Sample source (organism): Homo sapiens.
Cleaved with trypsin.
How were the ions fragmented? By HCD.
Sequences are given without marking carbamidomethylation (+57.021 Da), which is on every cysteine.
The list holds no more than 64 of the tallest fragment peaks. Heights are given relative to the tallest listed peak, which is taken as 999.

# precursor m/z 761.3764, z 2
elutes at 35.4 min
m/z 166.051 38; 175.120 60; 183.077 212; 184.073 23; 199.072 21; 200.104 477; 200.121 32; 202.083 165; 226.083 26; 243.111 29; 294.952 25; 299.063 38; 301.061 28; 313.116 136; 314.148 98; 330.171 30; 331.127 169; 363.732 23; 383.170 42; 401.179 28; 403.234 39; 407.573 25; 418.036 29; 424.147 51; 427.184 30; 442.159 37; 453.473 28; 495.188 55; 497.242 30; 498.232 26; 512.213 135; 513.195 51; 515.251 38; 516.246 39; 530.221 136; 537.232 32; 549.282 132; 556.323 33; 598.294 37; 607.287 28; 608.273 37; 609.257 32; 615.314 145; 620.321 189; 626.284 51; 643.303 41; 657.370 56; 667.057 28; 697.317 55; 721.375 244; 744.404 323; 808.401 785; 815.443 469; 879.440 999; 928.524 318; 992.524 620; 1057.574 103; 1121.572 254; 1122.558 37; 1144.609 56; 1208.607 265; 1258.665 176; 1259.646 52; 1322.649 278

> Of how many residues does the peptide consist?
A total of 14 residues.

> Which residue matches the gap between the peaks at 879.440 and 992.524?
The separation is 113.084, consistent with leucine or isoleucine (L/I) at residue mass 113.084.

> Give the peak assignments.
175.120	y(1)
549.282	y(4)
620.321	y(5)
721.375	y(6)
808.401	y(7)
879.440	y(8)
992.524	y(9)
1121.572	y(10)
1208.607	y(11)
1322.649	y(12)
200.104	b(2)
314.148	b(3)
401.179	b(4)
530.221	b(5)
643.303	b(6)
556.323	y(5)-CH4SO
657.370	y(6)-CH4SO
744.404	y(7)-CH4SO
815.443	y(8)-CH4SO
928.524	y(9)-CH4SO
1057.574	y(10)-CH4SO
1144.609	y(11)-CH4SO
183.077	b(2)-NH3
383.170	b(4)-H2O
512.213	b(5)-H2O
513.195	b(5)-NH3
626.284	b(6)-NH3
697.317	b(7)-NH3
615.314	a(6)
184.073	internal NS-H2O
202.083	internal NS
243.111	internal QN
313.116	internal NSE-H2O
331.127	internal NSE

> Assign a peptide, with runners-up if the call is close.
AQNSELASTANM[Oxidation]LR
Confidence in the match: 0.99

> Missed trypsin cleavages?
Missed cleavages: none.

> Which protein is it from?
Transcription factor Jun (JUN, P05412), residues 289 to 302.

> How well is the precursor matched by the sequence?
m/z calculated: 761.3699. Resulting error: +8.5 ppm.

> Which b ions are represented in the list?
b2, b3, b4, b5 and b6.